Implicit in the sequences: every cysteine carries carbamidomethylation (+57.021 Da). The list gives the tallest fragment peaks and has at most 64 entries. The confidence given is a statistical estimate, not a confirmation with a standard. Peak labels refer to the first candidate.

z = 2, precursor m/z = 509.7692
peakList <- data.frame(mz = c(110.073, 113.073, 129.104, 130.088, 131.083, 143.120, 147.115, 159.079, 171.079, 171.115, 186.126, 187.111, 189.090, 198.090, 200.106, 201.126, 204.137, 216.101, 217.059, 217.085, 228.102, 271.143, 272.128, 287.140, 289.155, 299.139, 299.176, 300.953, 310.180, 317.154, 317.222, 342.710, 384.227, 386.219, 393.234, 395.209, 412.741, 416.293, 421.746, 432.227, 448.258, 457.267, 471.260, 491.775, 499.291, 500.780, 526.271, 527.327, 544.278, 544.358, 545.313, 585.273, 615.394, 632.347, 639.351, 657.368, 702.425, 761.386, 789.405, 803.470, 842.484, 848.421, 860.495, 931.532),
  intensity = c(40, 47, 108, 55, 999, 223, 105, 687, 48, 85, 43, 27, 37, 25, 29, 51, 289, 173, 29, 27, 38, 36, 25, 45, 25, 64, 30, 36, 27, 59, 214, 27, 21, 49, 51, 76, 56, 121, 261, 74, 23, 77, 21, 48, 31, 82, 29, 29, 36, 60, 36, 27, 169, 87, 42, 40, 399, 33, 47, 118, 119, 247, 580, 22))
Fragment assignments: 143.120 = a2, 171.115 = b2, 287.140 = y2-17, 432.227 = y4, 545.313 = y5, 632.347 = y6, 761.386 = y7, 848.421 = y8
Potential peptides:
* AVSESLGAER 0.90
Modifications: none | Formula: C41H71N13O17 | Calculated mass: 1017.5091 Da | Precursor mass error: +14.5 ppm | Bond coverage: 5 of 9 | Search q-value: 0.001 | Source protein: Adenylosuccinate lyase (purB, A0AAW9K0A9) | Order taken from the database: A1-V2, G7-R10
Likely also present: SAGTSAQVLGK (2+, m/z 509.79): 147.115 = y1, 159.079 = b2, 204.137 = y2, 216.101 = b3, 317.222 = y3, 416.293 = y4, 615.394 = y6, 702.425 = y7, 803.470 = y8, 860.495 = y9, 931.532 = y10

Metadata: Sample details: material: bacterial cells; medium: meat simulation medium; time: exponential growth phase. The proteins had been digested by trypsin. Acquisition details: instrument Q Exactive HF-X, fragmentation HCD.